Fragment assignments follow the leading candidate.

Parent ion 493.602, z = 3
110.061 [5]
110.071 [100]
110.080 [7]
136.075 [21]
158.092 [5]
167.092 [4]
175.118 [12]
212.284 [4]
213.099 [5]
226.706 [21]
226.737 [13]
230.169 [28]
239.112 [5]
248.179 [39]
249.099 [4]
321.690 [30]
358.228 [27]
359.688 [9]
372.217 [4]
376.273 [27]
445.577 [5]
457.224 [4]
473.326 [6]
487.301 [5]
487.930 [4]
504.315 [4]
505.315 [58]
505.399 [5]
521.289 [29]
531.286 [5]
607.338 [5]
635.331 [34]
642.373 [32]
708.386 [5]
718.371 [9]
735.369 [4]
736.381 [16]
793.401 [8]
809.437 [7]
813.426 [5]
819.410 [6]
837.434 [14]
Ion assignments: 110.071 = Imm-H | 505.315 = y2 | 635.331 = b4 | 642.373 = y3 | 321.690 = y3^2 | 521.289 = b3 | 230.169 = tag ion | 376.273 = y1 | 358.228 = b2 | 136.075 = Imm-Y | 736.381 = b5 | 718.371 = b5-H2O | 819.410 = b6-H2O | 239.112 = TH internal | 487.301 = y2-H2O | 708.386 = a5 | 607.338 = a4 | 372.217 = y4^2 | 487.930 = prec-NH3^3
ID: [+229.1629]-GAYNTTHEK[+229.1629] - secure
Modified residues: a TMT 6/10/11-plex tag on the N-terminus and a TMT 6/10/11-plex tag on K9
Calculated monoisotopic mass: 1477.7931 Da
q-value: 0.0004
Observed mass: 1477.784 Da
Residues whose order the peaks leave open: G1-A2

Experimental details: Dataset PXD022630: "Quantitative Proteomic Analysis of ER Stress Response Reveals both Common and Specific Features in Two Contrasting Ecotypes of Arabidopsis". Material from Arabidopsis thaliana was analysed. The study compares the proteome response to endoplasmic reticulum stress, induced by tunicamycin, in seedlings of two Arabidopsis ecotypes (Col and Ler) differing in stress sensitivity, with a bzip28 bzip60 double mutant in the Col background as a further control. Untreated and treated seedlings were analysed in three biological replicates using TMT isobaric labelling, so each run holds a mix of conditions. Recorded for this sample: material: whole seedlings. Digestion enzyme: trypsin. MS/MS on Q Exactive, fragmentation by HCD.